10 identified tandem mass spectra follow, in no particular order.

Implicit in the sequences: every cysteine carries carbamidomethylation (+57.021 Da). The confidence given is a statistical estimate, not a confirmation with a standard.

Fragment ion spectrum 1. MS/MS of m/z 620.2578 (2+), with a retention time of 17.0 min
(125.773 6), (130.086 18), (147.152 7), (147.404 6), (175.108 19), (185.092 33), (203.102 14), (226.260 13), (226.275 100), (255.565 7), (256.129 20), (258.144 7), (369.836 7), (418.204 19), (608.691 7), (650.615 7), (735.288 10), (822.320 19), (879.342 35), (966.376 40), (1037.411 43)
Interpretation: TTASGSDSDGEGR
Match probability: 90%
Close rivals: -
Elemental formula: C45H74N16O25
Intensity explained: 50%
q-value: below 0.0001
From protein: Rubisco LSMT substrate-binding domain-containing protein (CHLRE_09g388500v5, A0A2K3DDP1)
Residues: 764-776
Marked peaks:
1037.411	y(11)
966.376	y(10)
185.092	b(2)-H2O
256.129	b(3)-H2O
822.320	b(9)
418.204	y(4)
175.108	a(2)
203.102	b(2)
735.288	y(7)

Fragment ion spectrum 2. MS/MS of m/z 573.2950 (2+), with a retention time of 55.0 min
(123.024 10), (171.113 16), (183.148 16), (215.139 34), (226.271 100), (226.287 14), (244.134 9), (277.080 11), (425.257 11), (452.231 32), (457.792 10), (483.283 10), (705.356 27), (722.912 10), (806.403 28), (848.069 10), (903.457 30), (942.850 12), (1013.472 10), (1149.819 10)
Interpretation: LEPTWEAATK
Match probability: 90%
Close rivals: -
Elemental formula: C52H80N12O17
Intensity explained: 37%
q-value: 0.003
From protein: Thioredoxin domain-containing protein (CHLRE_02g104350v5, A0A2K3E2I4)
Residues: 182-191
Marked peaks:
215.139	a(2)
452.231	y(8)++
903.457	y(8)
806.403	y(7)
705.356	y(6)

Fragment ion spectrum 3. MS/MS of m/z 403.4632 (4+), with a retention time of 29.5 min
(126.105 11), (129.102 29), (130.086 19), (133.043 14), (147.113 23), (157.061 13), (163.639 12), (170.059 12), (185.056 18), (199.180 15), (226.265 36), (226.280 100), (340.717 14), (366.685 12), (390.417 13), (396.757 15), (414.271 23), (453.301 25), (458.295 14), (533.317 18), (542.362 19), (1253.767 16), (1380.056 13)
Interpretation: SNQDTCLIHKPAVK
Match probability: 90%
Close rivals: -
Elemental formula: C68H115N21O22S
Intensity explained: 42%
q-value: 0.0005
From protein: DNA-directed RNA polymerase subunit beta C-terminal section (rpoB2, Q8HTL7)
Residues: 104-117
Marked peaks:
129.102	y(1)-H2O
453.301	y(8)++
147.113	y(1)
414.271	y(4)
542.362	y(5)
130.086	y(1)-NH3
533.317	y(9)++
185.056	b(2)-NH3
396.757	y(7)++
133.043	imm C(cam)

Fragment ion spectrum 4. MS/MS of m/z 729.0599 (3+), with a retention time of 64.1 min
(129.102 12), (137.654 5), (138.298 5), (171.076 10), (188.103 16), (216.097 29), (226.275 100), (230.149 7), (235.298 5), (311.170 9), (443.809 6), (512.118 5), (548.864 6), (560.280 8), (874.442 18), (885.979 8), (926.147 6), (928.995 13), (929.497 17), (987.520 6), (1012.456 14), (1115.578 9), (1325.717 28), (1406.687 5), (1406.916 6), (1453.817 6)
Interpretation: NTLSNTTKPIQISQVFEHK
Match probability: 90%
Close rivals: -
Elemental formula: C96H157N27O31
Intensity explained: 48%
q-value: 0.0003
From protein: DNA-directed RNA polymerase subunit beta'' (rpoC2, Q7PCJ6)
Residues: 2967-2985
Marked peaks:
216.097	b(2)
1325.717	y(11)
874.442	y(7)
929.497	y(16)++ M+1
188.103	a(2)
928.995	y(16)++
129.102	y(1)-H2O
1115.578	y(9)
311.170	b(3)-H2O
560.280	y(4)
987.520	y(8)
1453.817	y(12)

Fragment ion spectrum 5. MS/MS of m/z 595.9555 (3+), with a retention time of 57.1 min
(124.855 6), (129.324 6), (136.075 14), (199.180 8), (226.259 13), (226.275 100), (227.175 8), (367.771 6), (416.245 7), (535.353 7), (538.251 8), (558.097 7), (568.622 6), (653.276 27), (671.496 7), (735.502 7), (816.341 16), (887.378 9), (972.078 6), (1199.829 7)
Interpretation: LLKGETEGAAYDFEDK
Match probability: 90%
Close rivals: -
Elemental formula: C79H120N18O29
Intensity explained: 33%
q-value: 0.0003
From protein: Serine hydroxymethyltransferase (CHLRE_06g293950v5, A0A2K3DQH9)
Residues: 281-296
Marked peaks:
653.276	y(5)
816.341	y(6)
136.075	imm Y
887.378	y(7)
199.180	a(2)
227.175	b(2)
538.251	y(4)

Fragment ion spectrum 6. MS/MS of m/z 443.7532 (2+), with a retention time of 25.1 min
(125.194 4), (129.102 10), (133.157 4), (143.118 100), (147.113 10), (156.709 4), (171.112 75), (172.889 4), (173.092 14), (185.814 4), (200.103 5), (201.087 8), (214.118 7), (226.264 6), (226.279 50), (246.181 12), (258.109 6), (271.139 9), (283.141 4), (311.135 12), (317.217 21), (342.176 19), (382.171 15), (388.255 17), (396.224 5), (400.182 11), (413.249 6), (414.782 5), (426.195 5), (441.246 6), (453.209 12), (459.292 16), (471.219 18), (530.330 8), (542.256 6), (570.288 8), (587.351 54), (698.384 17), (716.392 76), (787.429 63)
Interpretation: VAEGAAAAVK
Match probability: 99%
Close rivals: -
Elemental formula: C38H67N11O13
Intensity explained: 73%
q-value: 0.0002
From protein: TROVE domain-containing protein (CHLRE_17g725750v5, A0A2K3CQL0)
Residues: 270-279
Marked peaks:
143.118	a(2)
716.392	y(8)
171.112	b(2)
787.429	y(9)
587.351	y(7)
317.217	y(3)
388.255	y(4)
698.384	y(8)-H2O
459.292	y(5)
173.092	int AE-CO
246.181	y(2)
129.102	y(1)-H2O
147.113	y(1)
271.139	int GAAA
201.087	int AE
570.288	b(7)
530.330	y(6)
214.118	int AAA
258.109	int AEG
200.103	int GAA

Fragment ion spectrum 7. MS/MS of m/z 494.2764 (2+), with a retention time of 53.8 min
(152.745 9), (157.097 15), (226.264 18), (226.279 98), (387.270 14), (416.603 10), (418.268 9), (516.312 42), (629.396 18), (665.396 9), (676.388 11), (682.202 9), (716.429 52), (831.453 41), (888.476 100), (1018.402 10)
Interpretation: VGSVEELVR
Match probability: 99%
Close rivals: -
Elemental formula: C42H74N12O15
Intensity explained: 46%
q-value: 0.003
From protein: Electron transfer flavoprotein subunit beta (CHLRE_12g554953v5, A0A2K3D741)
Residues: 260-268
Marked peaks:
888.476	y(8)
516.312	y(4)
831.453	y(7)
157.097	b(2)
387.270	y(3)

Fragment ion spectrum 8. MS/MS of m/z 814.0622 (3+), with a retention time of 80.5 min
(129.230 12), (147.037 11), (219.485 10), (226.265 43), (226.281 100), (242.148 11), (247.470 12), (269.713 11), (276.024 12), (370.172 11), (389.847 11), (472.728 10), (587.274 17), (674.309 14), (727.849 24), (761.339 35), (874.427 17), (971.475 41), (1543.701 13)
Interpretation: AAVECGVSIVPGTNNPLSSPDEAR
Match probability: 90%
Close rivals: -
Elemental formula: C101H166N30O38S
Intensity explained: 41%
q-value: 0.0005
From protein: Uncharacterized protein (CHLRE_06g258700v5, A0A2K3DMK8)
Residues: 62-85
Marked peaks:
971.475	y(9)
761.339	y(7)
727.849	y(14)++
874.427	y(8)
587.274	y(5)
674.309	y(6)
242.148	b(3)
370.172	int PGTN

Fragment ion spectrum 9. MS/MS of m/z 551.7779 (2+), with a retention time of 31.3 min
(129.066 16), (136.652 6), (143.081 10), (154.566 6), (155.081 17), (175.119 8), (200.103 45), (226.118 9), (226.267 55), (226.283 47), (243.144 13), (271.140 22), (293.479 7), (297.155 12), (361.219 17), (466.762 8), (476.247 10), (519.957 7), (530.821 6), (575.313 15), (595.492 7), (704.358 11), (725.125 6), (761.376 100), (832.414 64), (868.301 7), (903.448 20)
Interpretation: AGAAAGEVDVSR
Match probability: 99%
Close rivals: -
Elemental formula: C44H75N15O18
Intensity explained: 63%
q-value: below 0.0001
From protein: Uncharacterized protein (CHLRE_12g521050v5, A0A2K3D424)
Residues: 269-280
Marked peaks:
761.376	y(7)
832.414	y(8)
200.103	b(3)
271.140	b(4)
903.448	y(9)
361.219	y(3)
129.066	b(2)
575.313	y(5)
243.144	a(4)
704.358	y(6)
143.081	int AA
476.247	y(4)
175.119	y(1)

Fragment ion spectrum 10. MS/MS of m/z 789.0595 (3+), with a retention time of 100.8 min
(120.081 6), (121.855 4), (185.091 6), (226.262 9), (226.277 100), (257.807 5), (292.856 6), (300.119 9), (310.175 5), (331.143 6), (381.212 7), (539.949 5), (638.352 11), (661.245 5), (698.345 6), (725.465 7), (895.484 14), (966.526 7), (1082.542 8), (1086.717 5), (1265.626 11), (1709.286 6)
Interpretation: LDLGNANPFASPSDAGSLASVAYK
Match probability: 90%
Close rivals: -
Elemental formula: C104H161N27O36
Intensity explained: 31%
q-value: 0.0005
From protein: Eukaryotic translation initiation factor 3 subunit 7 (CHLRE_05g242300v5, A0A2K3DSI2)
Residues: 325-348
Marked peaks:
895.484	y(9)
638.352	y(6)
1265.626	y(13)
300.119	int PSD
966.526	y(10)
381.212	y(3)
698.345	b(7)
120.081	imm F
310.175	y(2)

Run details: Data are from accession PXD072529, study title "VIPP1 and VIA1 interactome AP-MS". Species in the dataset: Synechocystis sp. PCC 6803 and Chlamydomonas reinhardtii. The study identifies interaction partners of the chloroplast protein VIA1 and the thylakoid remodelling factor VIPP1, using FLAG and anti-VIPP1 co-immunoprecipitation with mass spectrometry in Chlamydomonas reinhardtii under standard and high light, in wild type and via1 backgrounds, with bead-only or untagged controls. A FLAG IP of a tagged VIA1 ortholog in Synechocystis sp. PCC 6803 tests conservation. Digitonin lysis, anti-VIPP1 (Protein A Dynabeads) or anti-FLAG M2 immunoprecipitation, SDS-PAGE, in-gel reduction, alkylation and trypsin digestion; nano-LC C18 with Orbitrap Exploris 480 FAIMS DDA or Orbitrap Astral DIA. Experimental condition: extract: co-immunoprecipitation eluate, in-gel trypsin digest. Protein digestion was performed with trypsin. Which fragmentation method? HCD.